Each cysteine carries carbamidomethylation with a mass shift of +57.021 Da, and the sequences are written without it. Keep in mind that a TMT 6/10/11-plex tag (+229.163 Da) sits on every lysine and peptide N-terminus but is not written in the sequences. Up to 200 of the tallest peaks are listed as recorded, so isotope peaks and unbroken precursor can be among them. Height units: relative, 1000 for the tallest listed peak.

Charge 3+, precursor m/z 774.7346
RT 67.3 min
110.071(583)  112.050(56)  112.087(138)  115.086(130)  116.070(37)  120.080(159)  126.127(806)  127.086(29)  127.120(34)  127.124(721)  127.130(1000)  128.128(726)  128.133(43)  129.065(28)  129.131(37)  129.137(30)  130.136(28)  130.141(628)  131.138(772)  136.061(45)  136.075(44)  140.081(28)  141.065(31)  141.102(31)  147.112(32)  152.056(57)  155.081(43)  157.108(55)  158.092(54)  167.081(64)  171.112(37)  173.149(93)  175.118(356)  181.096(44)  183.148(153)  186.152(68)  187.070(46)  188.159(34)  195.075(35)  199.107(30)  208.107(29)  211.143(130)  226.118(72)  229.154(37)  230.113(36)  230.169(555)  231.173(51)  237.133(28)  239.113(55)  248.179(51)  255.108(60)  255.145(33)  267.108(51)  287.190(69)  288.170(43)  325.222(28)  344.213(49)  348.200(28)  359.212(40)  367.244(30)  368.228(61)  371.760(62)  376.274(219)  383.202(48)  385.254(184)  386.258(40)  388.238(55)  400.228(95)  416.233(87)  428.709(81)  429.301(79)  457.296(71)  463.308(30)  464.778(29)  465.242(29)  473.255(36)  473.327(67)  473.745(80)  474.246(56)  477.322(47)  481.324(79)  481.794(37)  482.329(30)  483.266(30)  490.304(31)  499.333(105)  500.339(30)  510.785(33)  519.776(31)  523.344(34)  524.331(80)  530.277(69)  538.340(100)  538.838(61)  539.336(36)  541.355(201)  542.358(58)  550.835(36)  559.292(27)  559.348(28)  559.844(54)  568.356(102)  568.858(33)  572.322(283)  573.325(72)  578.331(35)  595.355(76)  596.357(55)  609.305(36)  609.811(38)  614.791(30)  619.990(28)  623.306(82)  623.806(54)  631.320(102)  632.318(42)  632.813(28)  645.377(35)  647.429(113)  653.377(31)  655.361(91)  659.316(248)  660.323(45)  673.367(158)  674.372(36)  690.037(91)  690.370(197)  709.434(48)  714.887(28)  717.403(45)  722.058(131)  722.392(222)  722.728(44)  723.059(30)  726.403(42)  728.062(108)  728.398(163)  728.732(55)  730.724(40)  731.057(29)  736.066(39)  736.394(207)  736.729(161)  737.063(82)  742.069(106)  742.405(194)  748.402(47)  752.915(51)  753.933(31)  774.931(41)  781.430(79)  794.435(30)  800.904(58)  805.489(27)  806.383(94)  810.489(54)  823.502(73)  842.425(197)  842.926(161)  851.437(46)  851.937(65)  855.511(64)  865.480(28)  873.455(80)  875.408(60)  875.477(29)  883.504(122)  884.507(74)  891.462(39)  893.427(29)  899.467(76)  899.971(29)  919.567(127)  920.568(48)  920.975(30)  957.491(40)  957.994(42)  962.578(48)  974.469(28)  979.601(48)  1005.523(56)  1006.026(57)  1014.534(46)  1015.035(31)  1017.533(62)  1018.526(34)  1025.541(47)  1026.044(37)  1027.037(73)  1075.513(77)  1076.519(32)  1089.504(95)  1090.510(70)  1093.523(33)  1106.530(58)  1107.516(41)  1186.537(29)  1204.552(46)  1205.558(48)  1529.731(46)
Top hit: GEGGEFS(+79.97)VDRPIIDRPIR - secure
Molecular formula: C95[13C]4H162N28[15N]O33P; Calculated monoisotopic mass: 2321.1732 Da; Precursor mass error: +3.8 ppm; Share of listed intensity explained: 51%; Bonds covered: 11 of 17; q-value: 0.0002; Observed mass: 2321.182 Da
Fragment ions: imm R-17 at 112.09, imm F at 120.08, reporter ion at 126.13, reporter ion at 127.12, reporter ion at 127.12, reporter ion at 127.13, reporter ion at 128.13, reporter ion at 128.13, reporter ion at 129.13, reporter ion at 129.14, reporter ion at 130.14, reporter ion at 130.14, reporter ion at 131.14, y1-18 at 157.11, y1-17 at 158.09, y1 at 175.12, cleaved tag at 230.17, cleaved tag+i at 231.17, b1 at 287.19, y3-18 at 367.24, y3-17 at 368.23, y3 at 385.25, y3+i at 386.26, a2 at 388.24, b2 at 416.23, b3 at 473.26, y8-17^2 at 481.79, y8^2 at 490.30, y4-18 at 523.34, y4-17 at 524.33, b4 at 530.28, y4 at 541.36, y4+i at 542.36, y9-18^2 at 559.35, y9-17^2 at 559.84, y9^2 at 568.36, y9^2+i at 568.86, PIIDR internal at 595.36, PIIDR internal+i at 596.36, b10-98^2 at 623.31, b10-98^2+i at 623.81, a5 at 631.32, a5+i at 632.32, b5 at 659.32, b5+i at 660.32, prec-98^3 at 742.07, prec-98^3+i at 742.41, b6 at 806.38, b14-98^2 at 842.43, b14-98^2+i at 842.93, b7-98 at 875.41, y8-17 at 962.58, b8-98 at 974.47, y8 at 979.60, b17-98^2 at 1025.54, b17-98^2+i at 1026.04, b9-98 at 1089.50, b9-98+i at 1090.51

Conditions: Material from Homo sapiens was analysed. Cleaved with trypsin. Acquisition was done on Q Exactive.